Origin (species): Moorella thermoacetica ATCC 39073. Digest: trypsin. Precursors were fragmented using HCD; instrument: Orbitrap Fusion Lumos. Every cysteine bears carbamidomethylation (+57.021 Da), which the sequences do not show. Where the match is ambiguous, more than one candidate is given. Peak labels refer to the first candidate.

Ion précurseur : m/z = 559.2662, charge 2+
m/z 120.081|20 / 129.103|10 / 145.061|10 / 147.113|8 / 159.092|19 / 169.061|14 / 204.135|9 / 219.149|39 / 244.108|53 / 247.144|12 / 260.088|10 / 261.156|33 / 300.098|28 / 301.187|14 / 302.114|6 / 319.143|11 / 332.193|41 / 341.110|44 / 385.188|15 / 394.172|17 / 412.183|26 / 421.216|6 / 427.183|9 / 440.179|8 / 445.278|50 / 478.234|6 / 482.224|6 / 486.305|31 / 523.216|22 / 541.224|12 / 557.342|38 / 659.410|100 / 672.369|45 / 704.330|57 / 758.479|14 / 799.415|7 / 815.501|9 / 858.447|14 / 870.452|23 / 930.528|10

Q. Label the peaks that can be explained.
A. b2 = 145.061, imm W = 159.092, b3 = 260.088, y7-NH3^2 = 421.216, y8-H2O^2 = 478.234, y4 = 486.305, y5 = 557.342, y6 = 672.369, y7 = 858.447

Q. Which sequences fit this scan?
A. SGDWDAPITR (confidence 0.99)
Probable second peptide in the scan: EGDGVTILAGGK (2+), giving y1 = 147.113, y2 = 204.135, y3 = 261.156, y4 = 332.193, y5 = 445.278, y7 = 659.410, y8 = 758.479, y9 = 815.501, y10 = 930.528